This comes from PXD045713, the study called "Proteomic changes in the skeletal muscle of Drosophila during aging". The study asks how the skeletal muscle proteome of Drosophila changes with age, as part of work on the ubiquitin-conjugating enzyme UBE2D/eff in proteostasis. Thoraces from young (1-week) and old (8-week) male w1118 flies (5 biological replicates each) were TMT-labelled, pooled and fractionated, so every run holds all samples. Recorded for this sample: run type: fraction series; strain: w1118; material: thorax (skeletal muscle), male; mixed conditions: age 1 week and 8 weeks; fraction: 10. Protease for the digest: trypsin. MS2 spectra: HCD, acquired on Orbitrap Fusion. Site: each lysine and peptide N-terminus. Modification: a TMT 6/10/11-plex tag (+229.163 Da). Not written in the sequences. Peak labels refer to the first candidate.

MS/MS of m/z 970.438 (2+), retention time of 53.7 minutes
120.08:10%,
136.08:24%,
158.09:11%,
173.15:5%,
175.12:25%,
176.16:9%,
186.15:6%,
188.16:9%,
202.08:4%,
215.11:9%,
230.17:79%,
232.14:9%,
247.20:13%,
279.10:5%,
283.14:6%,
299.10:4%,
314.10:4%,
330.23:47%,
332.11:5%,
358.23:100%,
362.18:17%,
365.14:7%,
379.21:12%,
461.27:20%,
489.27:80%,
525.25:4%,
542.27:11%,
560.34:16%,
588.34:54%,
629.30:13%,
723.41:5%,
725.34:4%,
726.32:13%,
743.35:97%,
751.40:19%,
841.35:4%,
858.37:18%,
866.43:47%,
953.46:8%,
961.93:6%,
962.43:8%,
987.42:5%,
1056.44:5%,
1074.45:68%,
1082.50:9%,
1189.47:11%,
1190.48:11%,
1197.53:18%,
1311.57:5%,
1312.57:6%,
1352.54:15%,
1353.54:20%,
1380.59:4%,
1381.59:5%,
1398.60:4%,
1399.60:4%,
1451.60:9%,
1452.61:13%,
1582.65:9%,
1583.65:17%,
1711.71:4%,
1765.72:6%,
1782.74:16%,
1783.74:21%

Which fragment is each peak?
175.12 → y1 +R
232.14 → y2 +G
379.21 → y3 +F
542.27 → y4 +Y
629.30 → y5 +S
743.35 → y6 +N
858.37 → y7 +D
987.42 → y8 +E
1074.45 → y9 +S
1189.47 → y10 +D
1352.54 → y11 +Y
1451.60 → y12 +V
1582.65 → y13 +M
358.23 → b1 +Q
489.27 → b2 +M
588.34 → b3 +V
751.40 → b4 +Y
866.43 → b5 +D
953.46 → b6 +S
1082.50 → b7 +E
1197.53 → b8 +D
1311.57 → b9 +N
1398.60 → b10 +S
158.09 → y1-NH3
215.11 → y2-NH3
362.18 → y3-NH3
525.25 → y4-NH3
725.34 → y6-H2O
841.35 → y7-NH3
1056.44 → y9-H2O
1380.59 → b10-H2O
330.23 → a1
461.27 → a2
560.34 → a3
723.41 → a4
961.93 → prec-NH3(2+)
202.08 → int. NS
279.10 → int. YD
314.10 → int. DSE-H2O
332.11 → int. DSE
365.14 → int. NSY
120.08 → Imm-F
136.08 → Imm-Y
230.17 → whole tag
962.43 → prec-NH3(2+)+i
1190.48 → y10+i
1312.57 → b9+i
1353.54 → y11+i
1381.59 → b10-H2O+i
1399.60 → b10+i
1452.61 → y12+i

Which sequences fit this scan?
QMVYDSEDNSYFGR [almost certain]

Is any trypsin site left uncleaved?
No site was missed.

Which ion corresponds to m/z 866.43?
The signal at m/z 866.43 is annotated b5: the first 5 residues (QMVYD), charge 1+.

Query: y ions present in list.
y1, y2, y3, y4, y5, y6, y7, y8, y9, y10, y11, y12 and y13.

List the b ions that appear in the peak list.
b1, b2, b3, b4, b5, b6, b7, b8, b9 and b10.